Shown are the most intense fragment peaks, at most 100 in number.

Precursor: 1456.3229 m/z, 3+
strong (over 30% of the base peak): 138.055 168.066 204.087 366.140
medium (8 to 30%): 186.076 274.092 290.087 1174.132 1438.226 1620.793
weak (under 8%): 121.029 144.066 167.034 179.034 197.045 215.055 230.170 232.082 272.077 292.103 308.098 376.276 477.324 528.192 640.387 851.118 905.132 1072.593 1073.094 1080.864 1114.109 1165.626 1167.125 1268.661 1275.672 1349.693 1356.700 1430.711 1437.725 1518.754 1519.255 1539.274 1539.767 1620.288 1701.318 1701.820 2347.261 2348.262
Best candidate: [+229.1629]-TIEQERN[+2220.7674]ASFVYTK[+229.1629] picked at isotope +2 [0.90]
Modified residues: a TMT 6/10/11-plex tag on the N-terminus, an N-glycan of composition HexNAc4Hex5NeuAc1NeuGc1 on N7 and a TMT 6/10/11-plex tag on K14
Molecular formula: C174[13C]8H292N28[15N]2O91
Monoisotopic mass: 4363.9353 Da
Cleavages seen: 3 of 13
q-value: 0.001
Identified fragments: HexNAc fragment at 138.055; HexNAc fragment at 144.066; HexNAc-2H2O at 168.066; HexNAc-H2O at 186.076; HexNAc at 204.087; tag ion at 230.170; NeuAc-H2O at 274.092; NeuGc-H2O at 290.087; NeuAc at 292.103; NeuGc at 308.098; HexHexNAc at 366.140; y1 at 376.276; y2 at 477.324; Hex2HexNAc at 528.192; y3 at 640.387; Y0++ at 1072.593; Y0++ isotope at 1073.094; Y1++ at 1174.132; Y2++ at 1275.672; Y3++ at 1356.700; Y4++ at 1437.725; Y4++ isotope at 1438.226; Y5++ at 1518.754; Y5++ isotope at 1519.255; Y1 at 2347.261; Y1 isotope at 2348.262

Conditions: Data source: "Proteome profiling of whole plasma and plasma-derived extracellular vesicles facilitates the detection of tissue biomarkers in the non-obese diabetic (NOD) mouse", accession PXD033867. Sample: Mus musculus. Recorded for this sample: strain: NOD; fraction: HiRIEF fraction 01. Peptides were produced with trypsin as the protease. Instrument = Q Exactive HF; fragmentation = HCD.